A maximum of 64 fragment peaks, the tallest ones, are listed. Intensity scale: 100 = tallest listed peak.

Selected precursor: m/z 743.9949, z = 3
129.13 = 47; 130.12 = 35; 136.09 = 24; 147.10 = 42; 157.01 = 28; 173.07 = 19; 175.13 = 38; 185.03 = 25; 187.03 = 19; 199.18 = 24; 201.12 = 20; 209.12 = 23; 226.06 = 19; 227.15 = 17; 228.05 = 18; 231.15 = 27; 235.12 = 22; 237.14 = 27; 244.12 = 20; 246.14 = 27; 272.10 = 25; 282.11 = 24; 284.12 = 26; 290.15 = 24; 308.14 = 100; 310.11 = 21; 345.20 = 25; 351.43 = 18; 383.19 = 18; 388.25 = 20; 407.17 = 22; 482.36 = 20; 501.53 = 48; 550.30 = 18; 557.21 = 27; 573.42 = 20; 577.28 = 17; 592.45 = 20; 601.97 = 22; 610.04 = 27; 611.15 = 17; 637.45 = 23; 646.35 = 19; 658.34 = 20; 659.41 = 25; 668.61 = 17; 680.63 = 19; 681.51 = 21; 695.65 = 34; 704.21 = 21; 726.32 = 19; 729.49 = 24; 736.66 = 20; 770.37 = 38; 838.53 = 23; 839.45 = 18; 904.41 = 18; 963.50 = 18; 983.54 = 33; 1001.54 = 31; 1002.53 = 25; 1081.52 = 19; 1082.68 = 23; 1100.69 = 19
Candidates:
1. EPTEGEESAGLS(ph)PHATPDAVR	high, 90%
2. EPTEGEES(ph)AGLSPHATPDAVR	very low, 10%
Elemental formula: C89H141N26O39P; Calculated monoisotopic mass: 2228.9587 Da; Precursor error: +1.9 ppm; Bonds covered: 6 of 20; Protein: Protein inturned (Intu, Q059U7); Location: 721-741; Taxon: Mus musculus; Order not fixed by the main ion series: E1-S12, P13-H14, P17-D18, A19-V20
Annotated peaks for the leading candidate: y1 175.13 | y1-H2O 157.01 | y5 557.21 | y3 345.20 | y7 729.49 | a2 199.18 | y13-H3PO4^2 637.45 | y17-H3PO4^2 838.53 | b2-H2O 209.12 | y12-H3PO4^2 601.97 | b3-H2O 310.11 | y6 658.34 | y9^2 482.36 | y9 963.50

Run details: In terms of species, the sample is from Mus musculus. Mass spectrometer used: Orbitrap Fusion Lumos. Fragments were measured at unit resolution, so match them within 0.5 m/z.